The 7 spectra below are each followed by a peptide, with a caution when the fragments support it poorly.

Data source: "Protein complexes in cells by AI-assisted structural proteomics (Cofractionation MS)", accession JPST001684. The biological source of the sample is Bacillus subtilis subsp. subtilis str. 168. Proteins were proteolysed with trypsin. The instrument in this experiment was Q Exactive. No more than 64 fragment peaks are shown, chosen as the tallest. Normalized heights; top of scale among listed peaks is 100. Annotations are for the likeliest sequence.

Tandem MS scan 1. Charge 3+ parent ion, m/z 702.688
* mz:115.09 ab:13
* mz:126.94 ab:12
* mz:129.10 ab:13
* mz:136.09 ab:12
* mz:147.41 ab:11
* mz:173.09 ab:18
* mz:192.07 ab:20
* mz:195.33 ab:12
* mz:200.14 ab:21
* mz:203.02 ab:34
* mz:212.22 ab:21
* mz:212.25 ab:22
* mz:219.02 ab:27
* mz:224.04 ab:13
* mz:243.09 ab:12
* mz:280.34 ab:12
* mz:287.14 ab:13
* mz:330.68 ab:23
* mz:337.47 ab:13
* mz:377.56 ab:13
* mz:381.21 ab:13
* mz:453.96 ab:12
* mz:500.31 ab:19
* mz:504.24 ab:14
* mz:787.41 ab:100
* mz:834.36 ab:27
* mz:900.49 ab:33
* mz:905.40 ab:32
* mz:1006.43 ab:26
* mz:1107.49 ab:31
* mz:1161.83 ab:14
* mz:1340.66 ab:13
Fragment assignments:
287.14	internal TAN
504.24	y4
787.41	b7
834.36	y7
900.49	b8
905.40	y8
1006.43	y9
1107.49	y10
Proposed sequence: VRGM(ox)DIVIVTTANTDEEAR
Estimated confidence: probable
Runners-up: none
Monoisotopic mass: 2105.0423 Da

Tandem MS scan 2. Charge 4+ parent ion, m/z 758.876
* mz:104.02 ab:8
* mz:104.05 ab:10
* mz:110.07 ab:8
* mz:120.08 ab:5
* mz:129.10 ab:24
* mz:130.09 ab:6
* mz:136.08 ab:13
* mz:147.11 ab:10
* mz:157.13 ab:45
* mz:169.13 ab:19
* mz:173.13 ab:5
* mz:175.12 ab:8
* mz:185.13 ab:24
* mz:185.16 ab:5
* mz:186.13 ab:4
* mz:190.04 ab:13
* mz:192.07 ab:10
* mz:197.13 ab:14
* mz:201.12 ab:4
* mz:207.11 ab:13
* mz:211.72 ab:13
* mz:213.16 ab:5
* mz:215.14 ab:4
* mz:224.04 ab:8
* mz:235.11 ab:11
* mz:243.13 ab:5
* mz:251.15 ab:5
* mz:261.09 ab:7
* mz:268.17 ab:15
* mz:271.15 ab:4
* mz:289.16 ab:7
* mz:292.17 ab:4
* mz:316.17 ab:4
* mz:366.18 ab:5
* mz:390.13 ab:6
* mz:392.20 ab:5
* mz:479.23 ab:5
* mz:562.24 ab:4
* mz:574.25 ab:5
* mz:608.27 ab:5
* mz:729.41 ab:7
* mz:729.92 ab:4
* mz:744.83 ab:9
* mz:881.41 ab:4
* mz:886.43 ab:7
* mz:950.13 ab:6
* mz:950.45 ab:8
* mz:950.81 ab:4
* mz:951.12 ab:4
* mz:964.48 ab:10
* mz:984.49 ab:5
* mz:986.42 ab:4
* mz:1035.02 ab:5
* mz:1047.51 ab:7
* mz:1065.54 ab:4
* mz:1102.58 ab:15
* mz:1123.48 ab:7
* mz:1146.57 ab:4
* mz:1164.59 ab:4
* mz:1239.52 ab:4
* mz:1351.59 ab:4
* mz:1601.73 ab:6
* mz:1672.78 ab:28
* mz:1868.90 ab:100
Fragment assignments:
104.05	immonium M
110.07	immonium H
120.08	immonium F
129.10	y1-H2O
130.09	y1-NH3
136.08	immonium Y
147.11	y1
157.13	a2
169.13	internal VP-CO
185.13	b2
197.13	internal VP
201.12	y2-NH3
207.11	internal SF-CO
235.11	internal SF
251.15	internal IH
261.09	internal ME
268.17	internal PVA
292.17	internal YK
316.17	b3
366.18	internal HLD
390.13	internal MEE
392.20	y3
479.23	y4
562.24	y10++
574.25	b5
608.27	y5
744.83	y13++
886.43	y16++
950.13	y25+++
964.48	b8
984.49	y18++
986.42	y9
1035.02	y19++
1047.51	b9-H2O
1065.54	b9
1123.48	y10
1146.57	b10-H2O
1164.59	b10
1351.59	y12
1601.73	y14
1672.78	y15
1868.90	y17
Proposed sequence: ALMEEYKVTVPVAIHLDHGSSFESC[+71.0371]AK
Estimated confidence: probable
Runners-up: none

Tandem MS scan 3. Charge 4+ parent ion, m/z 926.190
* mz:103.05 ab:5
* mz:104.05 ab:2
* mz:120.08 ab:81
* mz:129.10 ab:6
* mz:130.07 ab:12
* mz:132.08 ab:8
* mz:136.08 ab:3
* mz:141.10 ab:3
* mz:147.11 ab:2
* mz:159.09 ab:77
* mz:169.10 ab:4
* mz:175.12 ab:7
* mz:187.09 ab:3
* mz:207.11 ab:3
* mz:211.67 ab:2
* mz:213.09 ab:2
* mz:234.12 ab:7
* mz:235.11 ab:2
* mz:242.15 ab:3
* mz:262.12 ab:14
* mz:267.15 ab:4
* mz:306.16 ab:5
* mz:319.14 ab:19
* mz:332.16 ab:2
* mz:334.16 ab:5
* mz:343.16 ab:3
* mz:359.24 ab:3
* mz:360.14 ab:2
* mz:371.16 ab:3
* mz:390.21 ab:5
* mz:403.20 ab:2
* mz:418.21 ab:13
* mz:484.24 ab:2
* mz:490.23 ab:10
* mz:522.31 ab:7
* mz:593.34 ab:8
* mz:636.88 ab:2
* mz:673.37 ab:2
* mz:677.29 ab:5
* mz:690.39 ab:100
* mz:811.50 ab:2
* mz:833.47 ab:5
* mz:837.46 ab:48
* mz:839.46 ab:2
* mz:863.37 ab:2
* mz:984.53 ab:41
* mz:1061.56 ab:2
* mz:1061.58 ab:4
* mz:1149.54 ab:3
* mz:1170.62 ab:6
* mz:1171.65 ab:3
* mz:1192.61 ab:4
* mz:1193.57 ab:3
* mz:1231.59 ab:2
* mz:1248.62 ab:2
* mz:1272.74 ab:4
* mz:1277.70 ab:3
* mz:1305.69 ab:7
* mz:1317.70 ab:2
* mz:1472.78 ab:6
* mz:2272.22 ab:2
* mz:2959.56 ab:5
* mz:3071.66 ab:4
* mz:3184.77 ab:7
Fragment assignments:
104.05	immonium M
120.08	immonium F
136.08	immonium Y
141.10	internal PA-CO
159.09	immonium W
169.10	internal PA
175.12	y1
207.11	internal AY-CO
234.12	a2
235.11	internal AY
242.15	internal IQ
262.12	b2
306.16	internal FW-CO
319.14	b3
332.16	internal PAY
334.16	internal FW
359.24	y3
390.21	a4
403.20	internal PAYA
418.21	b4
522.31	y4
593.34	y5
673.37	y6-NH3
690.39	y6
837.46	y7
984.53	y8
1149.54	b11
1170.62	y9
1231.59	b12-NH3
Proposed sequence: NFGVIQTNSMGVIDESYKGDNDFWFFPAYALR
Estimated confidence: probable
Runners-up: none
Monoisotopic mass: 3700.7297 Da

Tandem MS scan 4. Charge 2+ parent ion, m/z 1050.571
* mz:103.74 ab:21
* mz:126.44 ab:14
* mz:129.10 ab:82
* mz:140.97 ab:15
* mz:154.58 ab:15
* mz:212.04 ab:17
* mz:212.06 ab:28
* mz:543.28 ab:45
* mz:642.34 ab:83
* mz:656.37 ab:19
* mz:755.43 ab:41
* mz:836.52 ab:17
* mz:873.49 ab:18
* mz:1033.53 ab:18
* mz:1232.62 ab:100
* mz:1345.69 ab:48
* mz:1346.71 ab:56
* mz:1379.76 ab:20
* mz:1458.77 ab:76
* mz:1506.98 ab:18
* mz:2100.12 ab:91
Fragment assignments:
129.10	y1-H2O
543.28	b5
642.34	b6
656.37	y6
755.43	b7
1033.53	y9
1232.62	y11
1345.69	y12
1458.77	y13
2100.12	prec
Proposed sequence: LDKGEVIIAQFTEHTSAIK
Estimated confidence: probable
Runners-up: none
Monoisotopic mass: 2099.1263 Da

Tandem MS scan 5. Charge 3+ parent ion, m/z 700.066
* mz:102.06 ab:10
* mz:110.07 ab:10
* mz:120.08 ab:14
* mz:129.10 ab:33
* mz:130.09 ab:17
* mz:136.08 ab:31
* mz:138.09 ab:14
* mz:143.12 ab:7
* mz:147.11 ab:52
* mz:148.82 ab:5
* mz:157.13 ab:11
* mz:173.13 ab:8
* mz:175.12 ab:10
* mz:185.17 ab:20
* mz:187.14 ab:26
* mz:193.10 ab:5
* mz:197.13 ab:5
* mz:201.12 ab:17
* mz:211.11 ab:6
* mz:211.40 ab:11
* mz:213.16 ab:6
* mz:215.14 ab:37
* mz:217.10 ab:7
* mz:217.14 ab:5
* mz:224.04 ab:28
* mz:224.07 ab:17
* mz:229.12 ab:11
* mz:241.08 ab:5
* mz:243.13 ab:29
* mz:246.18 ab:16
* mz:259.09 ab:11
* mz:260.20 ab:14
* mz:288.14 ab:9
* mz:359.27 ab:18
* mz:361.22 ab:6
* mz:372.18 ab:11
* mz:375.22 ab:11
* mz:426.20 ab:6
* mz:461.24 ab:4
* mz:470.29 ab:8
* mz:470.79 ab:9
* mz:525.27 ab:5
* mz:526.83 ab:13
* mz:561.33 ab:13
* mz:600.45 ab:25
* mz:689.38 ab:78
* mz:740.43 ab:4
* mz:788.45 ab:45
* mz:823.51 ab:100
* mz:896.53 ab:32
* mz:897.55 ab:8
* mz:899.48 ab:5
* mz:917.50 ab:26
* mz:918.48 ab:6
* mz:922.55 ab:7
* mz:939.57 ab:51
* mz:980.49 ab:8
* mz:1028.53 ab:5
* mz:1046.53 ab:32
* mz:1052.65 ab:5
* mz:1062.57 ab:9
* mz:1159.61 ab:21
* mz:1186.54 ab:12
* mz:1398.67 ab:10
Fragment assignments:
102.06	immonium E
110.07	immonium H
129.10	y1-H2O
130.09	y1-NH3
136.08	immonium Y
147.11	y1
193.10	a2
201.12	y2-NH3
470.29	y9++
470.79	y9++ M+1
526.83	y10++
922.55	y9-NH3
939.57	y9
1028.53	b9-H2O
1046.53	b9
1052.65	y10
1159.61	b10
Proposed sequence: YGIPEKMNLIKGKISAHAK
Estimated confidence: uncertain
Runners-up: none

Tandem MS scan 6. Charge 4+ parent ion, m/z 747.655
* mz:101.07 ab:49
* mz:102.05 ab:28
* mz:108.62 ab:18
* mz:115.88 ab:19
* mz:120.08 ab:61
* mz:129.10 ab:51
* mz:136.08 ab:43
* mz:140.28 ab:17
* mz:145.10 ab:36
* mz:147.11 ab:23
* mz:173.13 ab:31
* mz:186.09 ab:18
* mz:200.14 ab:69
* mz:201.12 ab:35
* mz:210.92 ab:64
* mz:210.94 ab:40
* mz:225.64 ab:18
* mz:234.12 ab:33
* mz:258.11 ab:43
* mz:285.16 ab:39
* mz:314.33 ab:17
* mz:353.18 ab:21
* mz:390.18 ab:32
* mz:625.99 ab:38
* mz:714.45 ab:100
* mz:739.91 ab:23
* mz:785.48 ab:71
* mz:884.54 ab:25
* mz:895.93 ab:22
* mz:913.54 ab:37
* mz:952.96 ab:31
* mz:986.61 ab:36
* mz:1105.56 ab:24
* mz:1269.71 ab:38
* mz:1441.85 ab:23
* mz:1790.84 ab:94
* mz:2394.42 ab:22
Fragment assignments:
101.07	immonium Q
102.05	immonium E
120.08	immonium F
129.10	y1-H2O
147.11	y1
285.16	internal VNA
714.45	y7
785.48	y8
884.54	y9
895.93	b16++
1790.84	b16
Proposed sequence: KETNIPVFHDDQHGTAIVTVAGLVNALK
Estimated confidence: uncertain
Runners-up: none

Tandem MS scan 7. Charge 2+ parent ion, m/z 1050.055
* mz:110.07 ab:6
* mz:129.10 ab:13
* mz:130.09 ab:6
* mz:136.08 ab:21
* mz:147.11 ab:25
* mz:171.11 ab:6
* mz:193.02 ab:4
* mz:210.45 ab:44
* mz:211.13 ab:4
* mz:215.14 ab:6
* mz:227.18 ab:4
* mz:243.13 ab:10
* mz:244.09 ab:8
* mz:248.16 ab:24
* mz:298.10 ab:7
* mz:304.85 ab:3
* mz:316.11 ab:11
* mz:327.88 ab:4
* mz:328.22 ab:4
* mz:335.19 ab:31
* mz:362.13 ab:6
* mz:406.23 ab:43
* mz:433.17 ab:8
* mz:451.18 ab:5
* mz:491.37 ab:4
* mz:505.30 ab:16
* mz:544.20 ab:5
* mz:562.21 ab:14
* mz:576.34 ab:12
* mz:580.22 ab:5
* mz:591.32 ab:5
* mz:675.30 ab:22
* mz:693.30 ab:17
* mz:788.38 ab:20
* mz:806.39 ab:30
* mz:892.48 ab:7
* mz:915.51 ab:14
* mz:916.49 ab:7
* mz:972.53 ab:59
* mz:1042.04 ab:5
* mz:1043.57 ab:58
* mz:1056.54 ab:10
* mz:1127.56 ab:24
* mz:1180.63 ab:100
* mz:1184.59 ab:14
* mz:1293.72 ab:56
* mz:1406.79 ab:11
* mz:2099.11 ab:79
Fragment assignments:
110.07	immonium H
129.10	y1-H2O
130.09	y1-NH3
136.08	immonium Y
147.11	y1
171.11	internal AV
215.14	internal TL
227.18	internal LL
243.13	internal EI
248.16	y2
298.10	b3-H2O
316.11	b3
328.22	internal TLL
335.19	y3
406.23	y4
451.18	internal ADYT
505.30	y5
562.21	b5-H2O
576.34	y6
580.22	b5
675.30	b6-H2O
693.30	b6
788.38	b7-H2O
806.39	b7
915.51	y9
972.53	y10
1043.57	y11
1056.54	b9
1127.56	b10
1180.63	y12
1184.59	b11
1293.72	y13
1406.79	y14
2099.11	prec
Proposed sequence: EADYTLLLHAGPEIAVASTK
Estimated confidence: secure
Runners-up: none
Monoisotopic mass: 2098.0946 Da